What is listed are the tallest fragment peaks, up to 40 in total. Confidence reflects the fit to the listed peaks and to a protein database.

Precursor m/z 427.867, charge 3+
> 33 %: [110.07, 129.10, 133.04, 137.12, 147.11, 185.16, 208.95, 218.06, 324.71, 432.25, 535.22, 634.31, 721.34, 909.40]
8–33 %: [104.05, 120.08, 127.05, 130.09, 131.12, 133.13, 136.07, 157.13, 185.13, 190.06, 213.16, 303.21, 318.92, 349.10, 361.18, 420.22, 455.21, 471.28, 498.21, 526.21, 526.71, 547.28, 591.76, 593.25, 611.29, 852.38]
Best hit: VLC[Carbamidomethyl]GMSSDERK - 99%
Mods: carbamidomethylation on C3; Calculated mass: 1280.5853 Da; Intensity explained: 67%; Bonds covered: 10 of 10; Source protein: E3 ubiquitin-protein ligase HECTD1 (HECTD1, Q9ULT8); Position in protein: 2526-2536; Precursor neutral mass: 1280.579 Da; Residues whose order the peaks leave open: none
Annotated peaks:
  147.11 y1
  303.21 y2
  432.25 y3
  547.28 y4
  634.31 y5
  721.34 y6
  361.18 y6++
  852.38 y7
  909.40 y8
  455.21 y8++
  535.22 y9++
  591.76 y10++
  213.16 b2
  129.10 y1-H2O
  130.09 y1-NH3
  526.21 y9-H2O++
  526.71 y9-NH3++
  185.16 a2
  190.06 int C[Carbamidomethyl]G-CO
  218.06 int C[Carbamidomethyl]G
  349.10 int C[Carbamidomethyl]GM
  104.05 M immonium
  133.04 C(cam) immonium

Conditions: Origin (species): Homo sapiens. Conditions of this sample: extract: whole proteome; method: triplex SILAC (light/medium/heavy), basic reversed-phase fractionation, Q Exactive; silac mix: light lenalidomide 1 uM, medium lenalidomide 10 uM, heavy DMSO; fraction: 21. The digestion used trypsin. Which fragmentation method? HCD.